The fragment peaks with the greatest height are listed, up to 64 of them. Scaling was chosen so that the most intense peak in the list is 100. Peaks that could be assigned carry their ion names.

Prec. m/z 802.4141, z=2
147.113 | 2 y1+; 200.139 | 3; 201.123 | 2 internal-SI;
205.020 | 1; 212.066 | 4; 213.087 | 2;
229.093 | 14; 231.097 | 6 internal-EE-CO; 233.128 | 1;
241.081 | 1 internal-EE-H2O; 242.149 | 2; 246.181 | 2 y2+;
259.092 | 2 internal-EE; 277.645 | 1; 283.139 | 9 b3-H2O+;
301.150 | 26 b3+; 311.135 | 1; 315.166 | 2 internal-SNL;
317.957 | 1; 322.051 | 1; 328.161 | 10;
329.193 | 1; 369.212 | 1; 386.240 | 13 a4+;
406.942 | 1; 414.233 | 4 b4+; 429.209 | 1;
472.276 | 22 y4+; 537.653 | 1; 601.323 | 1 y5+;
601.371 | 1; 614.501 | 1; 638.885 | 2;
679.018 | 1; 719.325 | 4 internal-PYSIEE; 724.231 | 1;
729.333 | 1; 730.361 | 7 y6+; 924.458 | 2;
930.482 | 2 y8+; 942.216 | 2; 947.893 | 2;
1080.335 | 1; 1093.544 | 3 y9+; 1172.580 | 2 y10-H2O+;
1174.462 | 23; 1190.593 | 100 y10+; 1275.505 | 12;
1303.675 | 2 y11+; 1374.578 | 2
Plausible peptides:
1. VSNLPYSIEEPEVK (very high, 99%)
Modified residues: none | Molecular formula: C72H114N16O25 | Calculated monoisotopic mass: 1602.8141 Da | Mass error: -0.3 ppm | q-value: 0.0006 | Organism: Mus musculus | Precursor neutral mass: 1602.814 Da | Order taken from the database: V1-N3, S7-I8, P11-E12

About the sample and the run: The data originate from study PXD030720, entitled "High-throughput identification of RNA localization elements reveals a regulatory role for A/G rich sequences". Species: Mus musculus. Conditions of this sample: material: RNA pull-down eluate from differentiated neuronal cell lysate; extract: desthiobiotinylated RNA affinity purification. Digestion was done with trypsin. MS instrument: Q Exactive HF. Charge deconvolution was applied to those fragments whose charge was readable.